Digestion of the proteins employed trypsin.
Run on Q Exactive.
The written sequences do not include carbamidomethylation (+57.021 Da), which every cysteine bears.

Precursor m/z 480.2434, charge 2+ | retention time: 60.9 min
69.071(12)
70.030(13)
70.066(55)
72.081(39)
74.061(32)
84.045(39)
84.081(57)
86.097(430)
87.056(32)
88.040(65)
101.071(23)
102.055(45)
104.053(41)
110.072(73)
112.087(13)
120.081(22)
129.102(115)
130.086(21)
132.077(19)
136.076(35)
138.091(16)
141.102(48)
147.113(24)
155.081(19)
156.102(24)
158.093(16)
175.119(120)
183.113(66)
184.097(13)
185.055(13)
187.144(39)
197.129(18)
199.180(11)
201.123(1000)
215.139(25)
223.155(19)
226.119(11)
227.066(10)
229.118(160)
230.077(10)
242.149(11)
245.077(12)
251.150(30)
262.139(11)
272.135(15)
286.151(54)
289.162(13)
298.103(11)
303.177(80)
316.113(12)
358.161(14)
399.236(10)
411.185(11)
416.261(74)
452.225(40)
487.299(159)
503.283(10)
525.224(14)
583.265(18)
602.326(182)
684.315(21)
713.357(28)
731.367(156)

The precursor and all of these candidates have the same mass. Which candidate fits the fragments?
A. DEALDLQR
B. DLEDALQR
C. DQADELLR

B (DLEDALQR).

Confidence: 99%
Peak annotations: immonium E-H2O at 84.045, immonium L/I at 86.097, a1 at 88.040, immonium Q at 101.071, immonium E at 102.055, immonium R-NH3 at 112.087, y1-NH3 at 158.093, y1 at 175.119, a2 at 201.123, int. ED-H2O at 227.066, b2 at 229.118, int. LQ at 242.149, int. ED at 245.077, y2-NH3 at 286.151, int. EDA-H2O at 298.103, y2 at 303.177, int. EDA at 316.113, b3 at 358.161, y3-NH3 at 399.236, y3 at 416.261, y4 at 487.299, y5 at 602.326, y6-H2O at 713.357, y6 at 731.367